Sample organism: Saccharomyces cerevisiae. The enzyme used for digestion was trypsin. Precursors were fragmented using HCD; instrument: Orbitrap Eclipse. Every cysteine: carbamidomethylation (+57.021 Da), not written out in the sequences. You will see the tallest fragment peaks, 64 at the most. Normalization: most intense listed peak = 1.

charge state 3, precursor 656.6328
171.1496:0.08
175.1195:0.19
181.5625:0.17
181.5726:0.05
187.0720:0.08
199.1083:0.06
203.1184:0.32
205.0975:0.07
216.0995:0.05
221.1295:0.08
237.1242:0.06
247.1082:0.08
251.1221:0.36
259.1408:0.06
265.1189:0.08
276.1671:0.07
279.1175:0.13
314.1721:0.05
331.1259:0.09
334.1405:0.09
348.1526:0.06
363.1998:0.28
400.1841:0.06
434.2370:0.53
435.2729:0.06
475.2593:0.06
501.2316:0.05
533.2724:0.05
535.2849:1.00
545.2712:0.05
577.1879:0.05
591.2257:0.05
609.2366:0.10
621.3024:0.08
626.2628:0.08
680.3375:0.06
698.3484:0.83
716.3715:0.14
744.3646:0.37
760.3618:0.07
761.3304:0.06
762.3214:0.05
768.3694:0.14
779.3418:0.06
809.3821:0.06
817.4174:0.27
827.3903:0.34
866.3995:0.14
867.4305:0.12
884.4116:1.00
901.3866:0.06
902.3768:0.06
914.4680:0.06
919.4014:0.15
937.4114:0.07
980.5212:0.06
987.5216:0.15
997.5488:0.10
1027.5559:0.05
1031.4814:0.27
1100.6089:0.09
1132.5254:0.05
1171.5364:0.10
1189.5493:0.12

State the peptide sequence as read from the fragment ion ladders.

From precursor m/z 656.6328 and charge 3+, the neutral mass comes to 1966.877 Da.

With water plus a proton (19.018) as the starting point, the y ladder from the C-terminus reads:
y1 175.1195: +156.1017 = R
y2 276.1671: +101.0476 = T
y3 363.1998: +87.0327 = S
y4 434.2370: +71.0372 = A
y5 535.2849: +101.0479 = T
y6 698.3484: +163.0635 = Y
y7 827.3903: +129.0419 = E
y8 884.4116: +57.0213 = G
y9 1031.4814: +147.0698 = F
y10 1132.5254: +101.0440 = T
y11 1189.5493: +57.0239 = G
Whole peptide (MH+) minus the last y ion: 778.33 = residues not identified by this step

b ladder from the N-terminus, baseline proton = 1.007:
b2 279.1175: +278.1102 = a gap consistent with D + Y, or F + M
b? 609.2366: +330.1191 = residues not identified by this step
b? 779.3418: +170.1052 = a gap consistent with A + V, or G + L/I
b? 937.4114: +158.0696 = a gap consistent with A + S, or G + T

Sequence with mass gaps: [gap 278.1102][gap 330.1191][gap 170.1052]GTFGEYTASTR.

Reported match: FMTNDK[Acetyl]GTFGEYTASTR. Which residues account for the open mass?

278.1102: FM, 278.109 by calculation
330.1191: TND, 330.118 by calculation
170.1052: K[Acetyl], 170.106 by calculation
The whole peptide comes to 1966.873 Da, against 1966.877 measured.

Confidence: very high
Fragment matches: y1 at 175.1195; internal GE at 187.0720; internal FG at 205.0975; internal TN at 216.0995; internal YT-CO at 237.1242; internal YT-H2O at 247.1082; a2 at 251.1221; y2-NH3 at 259.1408; internal YT at 265.1189; y2 at 276.1671; b2 at 279.1175; internal TND at 331.1259; internal FGE at 334.1405; y3 at 363.1998; internal NDK[Acetyl] at 400.1841; y4 at 434.2370; internal TNDK[Acetyl] at 501.2316; y5 at 535.2849; b5-H2O at 591.2257; b5 at 609.2366; y12++ at 680.3375; y6 at 698.3484; b6-H2O at 761.3304; b6-NH3 at 762.3214; b6 at 779.3418; y7-H2O at 809.3821; y7 at 827.3903; y8-H2O at 866.3995; y8 at 884.4116; b8-H2O at 919.4014; b8 at 937.4114; y9 at 1031.4814; y10 at 1132.5254; y11-H2O at 1171.5364; y11 at 1189.5493